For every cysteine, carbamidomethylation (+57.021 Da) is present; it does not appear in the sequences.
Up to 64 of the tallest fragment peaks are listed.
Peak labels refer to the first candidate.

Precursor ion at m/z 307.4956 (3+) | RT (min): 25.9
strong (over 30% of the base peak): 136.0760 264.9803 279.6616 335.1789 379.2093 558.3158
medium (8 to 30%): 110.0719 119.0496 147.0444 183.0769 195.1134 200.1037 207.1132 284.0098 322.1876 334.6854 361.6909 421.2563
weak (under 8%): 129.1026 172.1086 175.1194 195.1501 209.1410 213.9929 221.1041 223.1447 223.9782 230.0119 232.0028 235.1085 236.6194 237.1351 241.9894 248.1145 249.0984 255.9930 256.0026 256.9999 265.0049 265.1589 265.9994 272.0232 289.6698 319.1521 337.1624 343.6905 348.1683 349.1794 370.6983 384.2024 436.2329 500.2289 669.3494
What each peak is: imm(H) (110.0719); imm(Y) (136.0760); int(AQ-CO) (172.1086); y1 (175.1194); int(AQ) (200.1037); a2 (207.1132); int(HV-CO) (209.1410); b2 (235.1085); int(HV) (237.1351); y4²⁺ (279.6616); y2 (322.1876); y5-NH3²⁺ (335.1789); int(AQH) (337.1624); y5²⁺ (343.6905); y6-NH3²⁺ (370.6983); y6²⁺ (379.2093); int(HVF) (384.2024); y3 (421.2563); int(AQHV) (436.2329); b4 (500.2289); y4 (558.3158); y5-NH3 (669.3494)
Hits:
- YAQHVFR	0.99
PTMs: none
Monoisotopic mass: 919.4664 Da
Mass error: -1.6 ppm
Intensity explained: 66%
From protein: Recoverin (RCVRN, P35243)
Protein positions: 65-71
Protein's organism: Homo sapiens
Measured neutral mass: 919.465 Da
Order not fixed by the main ion series: none

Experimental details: Organism of origin: Homo sapiens. Ions fragmented via HCD.